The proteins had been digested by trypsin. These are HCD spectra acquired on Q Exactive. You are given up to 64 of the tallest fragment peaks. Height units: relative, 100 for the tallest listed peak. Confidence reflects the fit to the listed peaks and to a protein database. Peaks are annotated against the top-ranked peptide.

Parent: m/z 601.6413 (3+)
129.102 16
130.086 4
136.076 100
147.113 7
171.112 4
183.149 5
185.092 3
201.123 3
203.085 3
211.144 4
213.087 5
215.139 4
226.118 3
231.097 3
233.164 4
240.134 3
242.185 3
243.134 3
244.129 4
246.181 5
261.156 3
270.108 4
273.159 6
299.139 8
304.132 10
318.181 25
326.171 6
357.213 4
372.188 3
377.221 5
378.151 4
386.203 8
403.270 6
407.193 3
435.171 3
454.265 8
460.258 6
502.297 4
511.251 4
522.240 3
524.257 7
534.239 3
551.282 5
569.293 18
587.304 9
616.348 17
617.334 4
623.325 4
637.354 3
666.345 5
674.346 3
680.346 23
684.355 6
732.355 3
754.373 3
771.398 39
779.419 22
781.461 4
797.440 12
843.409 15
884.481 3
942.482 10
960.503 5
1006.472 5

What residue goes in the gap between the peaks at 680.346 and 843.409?
Here the gap is 163.063, a match for tyrosine (Y) with its residue mass of 163.063.

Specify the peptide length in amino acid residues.
It contains 15 residues.

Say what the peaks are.
147.11 [y1 +K] | 246.18 [y2 +V] | 377.22 [y3 +M] | 524.26 [y4 +M(+15.99)] | 623.33 [y5 +V] | 680.35 [y6 +G] | 843.41 [y7 +Y] | 1006.47 [y8 +Y] | 231.10 [b2 +ET] | 587.30 [b5 +IKD] | 684.36 [b6 +P] | 797.44 [b7 +L] | 960.50 [b8 +Y] | 129.10 [y1-18] | 130.09 [y1-17] | 460.26 [y4-64] | 616.35 [y6-64] | 213.09 [b2-18] | 326.17 [b3-18] | 454.27 [b4-18] | 569.29 [b5-18] | 666.35 [b6-18] | 183.15 [int(PL-28)] | 211.14 [int(PL)] | 215.14 [int(TI)] | 242.19 [int(IK)] | 244.13 [int(KD)] | 304.13 [int(GVM(+15.99))] | 357.21 [int(IKD)] | 378.15 [int(VM(+15.99)M)] | 435.17 [int(GVM(+15.99)M)] | 136.08 [immonium Y]

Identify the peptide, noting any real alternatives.
ETIKDPLYYGVM(+15.99)MVK
Probability: 95%
Next best: n/a

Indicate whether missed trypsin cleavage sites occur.
1 missed, following K4.

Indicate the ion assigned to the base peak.
The signal at m/z 136.076 corresponds to immonium Y, namely the immonium ion of tyrosine.